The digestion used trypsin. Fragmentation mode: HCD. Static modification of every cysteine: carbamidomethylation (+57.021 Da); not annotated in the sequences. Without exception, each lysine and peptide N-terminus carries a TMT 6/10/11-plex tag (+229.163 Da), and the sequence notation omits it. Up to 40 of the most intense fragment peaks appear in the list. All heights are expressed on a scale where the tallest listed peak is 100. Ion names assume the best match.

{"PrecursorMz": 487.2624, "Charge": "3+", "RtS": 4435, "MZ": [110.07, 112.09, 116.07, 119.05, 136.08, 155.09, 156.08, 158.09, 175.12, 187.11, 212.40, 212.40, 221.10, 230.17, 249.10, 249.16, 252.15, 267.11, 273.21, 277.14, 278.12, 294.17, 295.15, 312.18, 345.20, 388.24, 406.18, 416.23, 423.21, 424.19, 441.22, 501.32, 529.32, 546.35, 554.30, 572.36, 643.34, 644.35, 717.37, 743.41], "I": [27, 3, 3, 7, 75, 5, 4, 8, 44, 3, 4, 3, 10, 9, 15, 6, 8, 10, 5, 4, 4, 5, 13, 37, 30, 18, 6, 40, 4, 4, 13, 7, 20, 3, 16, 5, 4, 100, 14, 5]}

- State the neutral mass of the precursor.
  In daltons, 1458.765, from (m/z − 1.00728) × 3.

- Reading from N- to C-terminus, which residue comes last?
  Arginine [R].

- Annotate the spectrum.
  175.12 y1+ +R, 312.18 y2+ +H, 441.22 y3+ +E, 554.30 y4+ +I, 717.37 y5+ +Y, 345.20 b1+ +D, 416.23 b2+ +A, 529.32 b3+ +L, 644.35 b4+ +D, 743.41 b5+ +V, 158.09 y1-NH3+, 294.17 y2-H2O+, 295.15 y2-NH3+, 423.21 y3-H2O+, 424.19 y3-NH3+, 388.24 a2+, 501.32 a3+, 249.10 internal EH-H2O, 267.11 internal EH, 110.07 Imm-H, 112.09 Imm-R-NH3, 136.08 Imm-Y, 230.17 tag ion

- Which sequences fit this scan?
  DALDVYIEHR (0.99)

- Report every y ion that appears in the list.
  y1, y2, y3, y4 and y5.